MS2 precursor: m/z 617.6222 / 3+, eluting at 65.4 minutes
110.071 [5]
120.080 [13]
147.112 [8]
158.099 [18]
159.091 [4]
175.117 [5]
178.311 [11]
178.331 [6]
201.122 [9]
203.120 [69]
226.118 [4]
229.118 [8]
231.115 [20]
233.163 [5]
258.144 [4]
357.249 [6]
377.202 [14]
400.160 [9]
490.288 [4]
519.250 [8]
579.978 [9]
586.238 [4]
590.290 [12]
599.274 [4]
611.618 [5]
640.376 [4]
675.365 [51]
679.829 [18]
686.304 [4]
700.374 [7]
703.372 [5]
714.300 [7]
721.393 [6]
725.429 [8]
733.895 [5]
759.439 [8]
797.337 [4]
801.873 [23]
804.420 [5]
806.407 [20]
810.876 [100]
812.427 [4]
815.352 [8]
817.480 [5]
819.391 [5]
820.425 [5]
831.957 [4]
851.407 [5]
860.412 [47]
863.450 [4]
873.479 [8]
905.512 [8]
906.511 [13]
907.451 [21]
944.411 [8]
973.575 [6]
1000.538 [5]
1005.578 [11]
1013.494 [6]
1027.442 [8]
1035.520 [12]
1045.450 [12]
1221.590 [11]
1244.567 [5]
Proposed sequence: MVFDHWQTMGGAITEK (prob. 99%)
Mods: none
Precursor error: -2.4 ppm
Share of listed intensity explained: 65%
Cleavages seen: 11 of 15
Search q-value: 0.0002
Specificity: one end was not made by the enzyme
Residues whose order the peaks leave open: F3-D4, G10-A12, T14-E15
Explained peaks: 810.88 [y14(2+)], 203.12 [a2], 675.37 [y7], 860.41 [y15(2+)], 801.87 [y14-H2O(2+)], 907.45 [y9], 806.41 [y8], 231.12 [b2], 679.83 [y12(2+)], 377.20 [y3], 120.08 [imm. F], 1045.45 [b8], 1035.52 [y10], 1221.59 [y11], 400.16 [internal FDH], 1027.44 [b8-H2O], 944.41 [b7], 147.11 [y1], 110.07 [imm. H], 851.41 [y15-H2O(2+)], 611.62 [precursor-H2O(3+)], 490.29 [y4], 159.09 [imm. W], 258.14 [y2-H2O], 586.24 [internal FDHW]

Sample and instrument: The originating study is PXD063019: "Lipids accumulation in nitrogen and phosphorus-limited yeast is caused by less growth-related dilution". The study covers Yarrowia lipolytica and Rhodotorula toruloides. Experimental condition: strain: IFO0880; material: cells; method: label-free data-dependent acquisition, Orbitrap Fusion Lumos. Proteins were digested with trypsin. Dissociation method: HCD.